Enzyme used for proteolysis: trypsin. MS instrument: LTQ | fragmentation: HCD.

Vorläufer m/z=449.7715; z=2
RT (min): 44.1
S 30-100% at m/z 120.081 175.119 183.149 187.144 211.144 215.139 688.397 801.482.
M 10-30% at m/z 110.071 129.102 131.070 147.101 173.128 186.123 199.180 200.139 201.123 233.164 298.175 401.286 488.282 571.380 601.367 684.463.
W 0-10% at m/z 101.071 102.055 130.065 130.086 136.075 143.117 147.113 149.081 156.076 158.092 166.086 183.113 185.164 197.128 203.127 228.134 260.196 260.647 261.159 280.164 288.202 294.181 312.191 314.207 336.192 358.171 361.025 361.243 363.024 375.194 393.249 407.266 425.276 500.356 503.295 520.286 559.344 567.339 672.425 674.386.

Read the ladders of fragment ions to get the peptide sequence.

Neutral precursor mass: 897.528 Da, from m/z 449.7715 at charge 2+.

y series from the C-terminal end, starting value H2O + H+ (19.018):
y1 175.119: +156.101 = R
y3 375.194: +200.075 = a gap consistent with A + E
y4 488.282: +113.088 = L/I
y5 601.367: +113.085 = L/I
y6 688.397: +87.030 = S
y7 801.482: +113.085 = L/I
Going from the last y ion to the whole peptide (MH+): 97.05 = P

Take a proton (1.007) as the start and read the b series from the N-terminus:
b2 211.144: +210.137 = a gap consistent with L/I + P
b3 298.175: +87.031 = S

Reading, N- to C-terminus: PLSLL<200.075>R (unresolved stretches are given as masses). L is written for L/I.

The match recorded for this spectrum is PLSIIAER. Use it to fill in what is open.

200.075 Da is AE, whose residues add up to 200.080.
Total: 897.528 Da calculated, 897.528 Da from the precursor.

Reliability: firm
Annotated peaks:
688.397	y_6
183.149	a_2
211.144	b_2
801.482	y_7
175.119	y_1
488.282	y_4
173.128	int(LS-CO)
601.367	y_5
298.175	b_3
201.123	int(LS)
375.194	y_3
280.164	b_3-H2O
183.113	int(LS-H2O)
358.171	y_3-NH3
393.249	b_4-H2O
336.192	y_6-NH3 2+
158.092	y_1-NH3
314.207	int(LSI)
102.055	imm E